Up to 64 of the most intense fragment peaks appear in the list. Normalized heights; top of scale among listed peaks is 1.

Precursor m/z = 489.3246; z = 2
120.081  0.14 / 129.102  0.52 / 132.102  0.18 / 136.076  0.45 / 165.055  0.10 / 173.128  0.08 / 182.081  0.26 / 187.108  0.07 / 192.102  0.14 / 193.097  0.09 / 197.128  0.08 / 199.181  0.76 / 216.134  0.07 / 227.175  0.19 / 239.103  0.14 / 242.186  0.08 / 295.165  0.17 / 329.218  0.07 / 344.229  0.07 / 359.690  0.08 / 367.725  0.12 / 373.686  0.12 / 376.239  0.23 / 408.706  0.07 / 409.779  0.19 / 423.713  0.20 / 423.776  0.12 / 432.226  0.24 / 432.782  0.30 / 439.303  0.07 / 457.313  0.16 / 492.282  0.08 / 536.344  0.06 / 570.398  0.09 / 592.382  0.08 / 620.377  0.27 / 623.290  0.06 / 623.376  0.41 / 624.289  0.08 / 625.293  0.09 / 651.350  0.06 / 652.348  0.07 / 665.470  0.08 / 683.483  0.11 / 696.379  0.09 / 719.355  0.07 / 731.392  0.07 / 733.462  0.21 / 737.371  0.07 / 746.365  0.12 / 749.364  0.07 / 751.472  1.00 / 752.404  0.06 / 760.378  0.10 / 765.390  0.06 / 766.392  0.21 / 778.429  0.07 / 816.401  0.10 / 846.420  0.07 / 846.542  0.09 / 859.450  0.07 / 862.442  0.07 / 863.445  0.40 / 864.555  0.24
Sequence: LLKSKLYL (confidence 98%)
PTMs: none; Monoisotopic mass: 976.6321 Da; From protein: Microsomal glutathione S-transferase 1 (MGST1, P10620); Location: 148-155; Protein's organism: Homo sapiens
Assignments:
120.081  0.14 "none" / 129.102  0.52 "none" / 132.102  0.18 "y1" / 136.076  0.45 "imm Y" / 165.055  0.10 "none" / 173.128  0.08 "none" / 182.081  0.26 "none" / 187.108  0.07 "none" / 192.102  0.14 "none" / 193.097  0.09 "none" / 197.128  0.08 "none" / 199.181  0.76 "a2" / 216.134  0.07 "KS internal" / 227.175  0.19 "b2" / 239.103  0.14 "none" / 242.186  0.08 "LK internal" / 295.165  0.17 "y2" / 329.218  0.07 "LKS internal" / 344.229  0.07 "KSK internal" / 359.690  0.08 "none" / 367.725  0.12 "y6-NH3²⁺" / 373.686  0.12 "none" / 376.239  0.23 "y6²⁺" / 408.706  0.07 "none" / 409.779  0.19 "none" / 423.713  0.20 "none" / 423.776  0.12 "b7²⁺" / 432.226  0.24 "none" / 432.782  0.30 "y7²⁺" / 439.303  0.07 "none" / 457.313  0.16 "LKSK internal" / 492.282  0.08 "SKLY internal" / 536.344  0.06 "y4" / 570.398  0.09 "b5" / 592.382  0.08 "none" / 620.377  0.27 "none" / 623.290  0.06 "none" / 623.376  0.41 "y5" / 624.289  0.08 "none" / 625.293  0.09 "none" / 651.350  0.06 "none" / 652.348  0.07 "none" / 665.470  0.08 "b6-H2O" / 683.483  0.11 "b6" / 696.379  0.09 "none" / 719.355  0.07 "none" / 731.392  0.07 "none" / 733.462  0.21 "y6-H2O" / 737.371  0.07 "none" / 746.365  0.12 "none" / 749.364  0.07 "none" / 751.472  1.00 "y6" / 752.404  0.06 "none" / 760.378  0.10 "none" / 765.390  0.06 "none" / 766.392  0.21 "none" / 778.429  0.07 "none" / 816.401  0.10 "none" / 846.420  0.07 "none" / 846.542  0.09 "b7" / 859.450  0.07 "none" / 862.442  0.07 "none" / 863.445  0.40 "none" / 864.555  0.24 "y7"

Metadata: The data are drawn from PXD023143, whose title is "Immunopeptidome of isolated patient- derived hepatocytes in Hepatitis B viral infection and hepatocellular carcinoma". The sample derives from Homo sapiens. Experimental condition: extract: HLA-I bound peptides (immunoprecipitation). Measurement was carried out with no protease digestion. Data were collected with HCD fragmentation on Orbitrap Fusion Lumos.